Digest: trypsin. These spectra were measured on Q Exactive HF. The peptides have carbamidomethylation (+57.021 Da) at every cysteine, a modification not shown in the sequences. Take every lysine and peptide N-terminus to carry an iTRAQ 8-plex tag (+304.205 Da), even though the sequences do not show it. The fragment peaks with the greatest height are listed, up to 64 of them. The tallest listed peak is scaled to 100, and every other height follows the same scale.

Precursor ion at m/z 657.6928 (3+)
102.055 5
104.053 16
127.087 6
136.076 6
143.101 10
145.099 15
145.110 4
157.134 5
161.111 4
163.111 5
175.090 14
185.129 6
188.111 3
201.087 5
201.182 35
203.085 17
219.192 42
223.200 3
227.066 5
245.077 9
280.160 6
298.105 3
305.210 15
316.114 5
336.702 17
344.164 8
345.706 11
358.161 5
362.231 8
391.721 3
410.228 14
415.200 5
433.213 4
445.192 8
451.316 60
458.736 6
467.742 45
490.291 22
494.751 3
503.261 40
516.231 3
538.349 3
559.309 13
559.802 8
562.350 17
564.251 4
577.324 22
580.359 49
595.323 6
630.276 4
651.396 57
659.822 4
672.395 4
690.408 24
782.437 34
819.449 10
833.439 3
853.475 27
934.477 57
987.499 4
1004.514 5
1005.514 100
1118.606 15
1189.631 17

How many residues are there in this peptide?
It has 13 residues.

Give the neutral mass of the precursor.
1970.057 Da = 3 × (m/z − 1.00728).

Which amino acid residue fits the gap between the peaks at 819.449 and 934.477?
Observed 115.028, residue mass 115.027, matched to aspartate (D).

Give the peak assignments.
imm E 102.055; imm M 104.053; int(AL-CO) 157.134; int(AM-CO) 175.090; int(AL) 185.129; int(AE) 201.087; int(AM) 203.085; int(ED-H2O) 227.066; int(ED) 245.077; tag ion 305.210; int(EDA) 316.114; int(LED) 358.161; b1 362.231; y4 2+ 391.721; int(SLED) 445.192; y1 451.316; b2 490.291; b3-H2O 559.309; y2-H2O 562.350; b3 577.324; y2 580.359; y3 651.396; b4-H2O 672.395; b4 690.408; y4 782.437; b5 819.449; y5 853.475; b6 934.477; b7-H2O 987.499; b7 1005.514; b8 1118.606; b9 1189.631

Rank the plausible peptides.
GQSLEDALAMAEK, probability 0.99

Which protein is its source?
Dystonin (C7M84_001424, A0A423TTR8), residues 2765 to 2777.

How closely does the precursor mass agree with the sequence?
theoretical_mz=657.6941; error=-1.9 ppm.

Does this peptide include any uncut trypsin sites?
No, none.